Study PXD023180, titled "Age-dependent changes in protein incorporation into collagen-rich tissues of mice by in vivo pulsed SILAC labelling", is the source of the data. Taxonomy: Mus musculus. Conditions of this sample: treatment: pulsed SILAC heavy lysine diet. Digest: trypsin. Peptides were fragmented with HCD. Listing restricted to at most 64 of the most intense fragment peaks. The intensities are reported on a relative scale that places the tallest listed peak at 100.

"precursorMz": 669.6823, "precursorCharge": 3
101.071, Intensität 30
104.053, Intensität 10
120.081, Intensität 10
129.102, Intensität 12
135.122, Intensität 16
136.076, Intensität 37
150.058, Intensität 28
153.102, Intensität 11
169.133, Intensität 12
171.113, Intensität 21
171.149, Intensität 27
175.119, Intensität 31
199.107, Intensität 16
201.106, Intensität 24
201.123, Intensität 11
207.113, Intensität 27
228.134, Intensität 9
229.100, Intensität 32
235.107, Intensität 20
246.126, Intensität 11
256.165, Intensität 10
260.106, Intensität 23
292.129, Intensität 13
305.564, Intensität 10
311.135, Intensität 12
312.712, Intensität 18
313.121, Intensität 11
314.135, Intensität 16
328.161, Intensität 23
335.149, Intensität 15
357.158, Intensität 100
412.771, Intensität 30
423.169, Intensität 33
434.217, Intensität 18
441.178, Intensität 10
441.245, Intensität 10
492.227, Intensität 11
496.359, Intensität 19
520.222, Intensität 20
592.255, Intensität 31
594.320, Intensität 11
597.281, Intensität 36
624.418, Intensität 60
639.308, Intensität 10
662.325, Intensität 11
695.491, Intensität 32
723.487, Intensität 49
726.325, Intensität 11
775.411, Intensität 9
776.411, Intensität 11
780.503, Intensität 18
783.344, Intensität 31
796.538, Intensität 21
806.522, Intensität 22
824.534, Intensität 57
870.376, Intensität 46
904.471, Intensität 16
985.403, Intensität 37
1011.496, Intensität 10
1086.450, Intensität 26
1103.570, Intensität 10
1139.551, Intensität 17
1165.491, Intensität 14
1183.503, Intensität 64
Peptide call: LRLLQVTPTDSGEYVC[Carbamidomethyl]R
Confidence: secure, 99%
Molecular formula: C86H143N25O28S
Monoisotopic mass: 2006.0255 Da
Precursor mass error: -0.2 ppm
Intensity explained: 59%
Bonds covered: 13 of 16
Measured neutral mass: 2006.025 Da
Order not fixed by the main ion series: L1-L4
Peaks accounted for:
mz,ion
175.119,y1
335.149,y2
434.217,y3
597.281,y4
726.325,y5
783.344,y6
870.376,y7
985.403,y8
1086.450,y9
1183.503,y10
592.255,y10++
496.359,b4
624.418,b5
312.712,b5++
723.487,b6
824.534,b7
412.771,b7++
1165.491,y10-H2O
806.522,b7-H2O
695.491,a6
796.538,a7
171.113,int TP-CO
199.107,int TP
201.123,int VT
228.134,int QV
260.106,int VC[Carbamidomethyl]
314.135,int PTD
423.169,int YVC[Carbamidomethyl]
101.071,imm. Q
136.076,imm. Y